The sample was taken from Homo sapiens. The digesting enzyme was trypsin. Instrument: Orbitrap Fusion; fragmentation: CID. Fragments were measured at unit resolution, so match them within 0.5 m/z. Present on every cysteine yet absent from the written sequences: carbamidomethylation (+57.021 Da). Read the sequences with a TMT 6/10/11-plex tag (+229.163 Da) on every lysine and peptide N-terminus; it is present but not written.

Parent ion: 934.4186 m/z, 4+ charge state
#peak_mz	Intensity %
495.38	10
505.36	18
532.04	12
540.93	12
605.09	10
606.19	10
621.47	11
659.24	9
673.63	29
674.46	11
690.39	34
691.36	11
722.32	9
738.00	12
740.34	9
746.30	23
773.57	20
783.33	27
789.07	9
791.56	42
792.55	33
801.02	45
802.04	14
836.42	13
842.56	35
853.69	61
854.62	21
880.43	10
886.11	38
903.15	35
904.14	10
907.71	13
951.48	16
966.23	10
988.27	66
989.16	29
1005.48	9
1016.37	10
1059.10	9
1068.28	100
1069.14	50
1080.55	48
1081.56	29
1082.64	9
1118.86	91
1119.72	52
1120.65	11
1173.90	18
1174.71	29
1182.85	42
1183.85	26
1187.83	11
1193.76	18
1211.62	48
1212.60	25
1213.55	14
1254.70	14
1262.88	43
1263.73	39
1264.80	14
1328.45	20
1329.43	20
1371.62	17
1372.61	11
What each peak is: 722.32 -> y5 | 605.09 -> y7²⁺ +KE | 738.00 -> y9²⁺ +EH | 853.69 -> y11²⁺ +CA | 903.15 -> y12²⁺ +V | 988.27 -> y14²⁺ +LG | 659.24 -> y14³⁺ | 1068.28 -> y15²⁺ +C | 1118.86 -> y16²⁺ +T | 746.30 -> y16³⁺ | 1182.85 -> y17²⁺ +Q | 789.07 -> y17³⁺ | 1262.88 -> y18²⁺ +C | 1328.45 -> y19²⁺ +M | 886.11 -> y19³⁺ | 505.36 -> b2 +FQ | 690.39 -> b4 +GQ | 791.56 -> b5 +T | 951.48 -> b6 +C | 1080.55 -> b7 +E | 1211.62 -> b8 +M | 1371.62 -> b9 +C | 966.23 -> b14²⁺ | 1187.83 -> b25³⁺ | 773.57 -> y10²⁺ or b5-H2O | 691.36 -> b4 M+1 | 1081.56 -> b7 M+1 | 1212.60 -> b8 M+1 | 1372.61 -> b9 M+1
Assignment: FQGQTCEMCQTCLGVCAEHKECVQCR
Estimated probability: 99%
Formula: C144[13C]8H246N44[15N]2O49S7; Precursor error: +0.7 ppm; Cleavages seen: 16 of 25; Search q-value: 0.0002; Protein match: Integrin beta-1 (ITGB1, P05556); Location: 625-650; Taxon: Homo sapiens